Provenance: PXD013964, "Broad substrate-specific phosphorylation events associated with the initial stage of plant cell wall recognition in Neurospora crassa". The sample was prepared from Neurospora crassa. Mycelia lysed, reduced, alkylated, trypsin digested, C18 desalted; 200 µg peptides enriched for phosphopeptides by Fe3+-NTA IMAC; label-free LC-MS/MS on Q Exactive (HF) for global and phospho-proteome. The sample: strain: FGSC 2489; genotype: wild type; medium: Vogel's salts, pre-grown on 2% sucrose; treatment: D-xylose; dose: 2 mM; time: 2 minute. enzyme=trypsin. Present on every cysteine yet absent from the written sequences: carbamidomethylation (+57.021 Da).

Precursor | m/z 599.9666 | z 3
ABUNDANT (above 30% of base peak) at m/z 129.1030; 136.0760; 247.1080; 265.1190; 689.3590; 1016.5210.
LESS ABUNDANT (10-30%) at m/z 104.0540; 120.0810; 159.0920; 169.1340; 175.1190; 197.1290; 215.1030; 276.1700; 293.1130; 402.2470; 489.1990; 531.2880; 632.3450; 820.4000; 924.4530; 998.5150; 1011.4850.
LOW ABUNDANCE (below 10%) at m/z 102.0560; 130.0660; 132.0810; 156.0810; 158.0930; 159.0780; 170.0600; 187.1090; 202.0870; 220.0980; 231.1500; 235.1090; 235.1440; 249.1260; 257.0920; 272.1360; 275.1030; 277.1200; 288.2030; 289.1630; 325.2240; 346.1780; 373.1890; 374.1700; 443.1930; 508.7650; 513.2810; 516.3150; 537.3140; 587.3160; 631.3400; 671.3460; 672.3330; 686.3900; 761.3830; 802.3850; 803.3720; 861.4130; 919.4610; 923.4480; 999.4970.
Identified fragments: 102.0560 is a1 | 104.0540 is Imm-M | 120.0810 is Imm-F | 136.0760 is Imm-Y | 158.0930 is y1-17 | 159.0780 is internal GT | 169.1340 is internal PV-28 | 175.1190 is y1 | 187.1090 is internal VD-28 | 197.1290 is internal PV | 215.1030 is internal VD | 265.1190 is a2 | 272.1360 is y2-17 | 275.1030 is b2-18 | 276.1700 is internal FK | 289.1630 is y2 | 293.1130 is b2 | 325.2240 is internal KPV | 374.1700 is b3-18 | 402.2470 is y3 | 489.1990 is b4-18 | 508.7650 is y9^2 | 513.2810 is y4-18 | 531.2880 is y4 | 632.3450 is y5 | 671.3460 is y6-18 | 672.3330 is y6-17 | 689.3590 is y6 | 802.3850 is y7-18 | 803.3720 is y7-17 | 820.4000 is y7 | 861.4130 is b7-18 | 919.4610 is y8 | 998.5150 is y9-18 | 999.4970 is y9-17 | 1016.5210 is y9
Peptide call: EYVDFKPVMGTELNR (firm)
PTMs: none | Mass error: +0.7 ppm | Matched intensity: 64% | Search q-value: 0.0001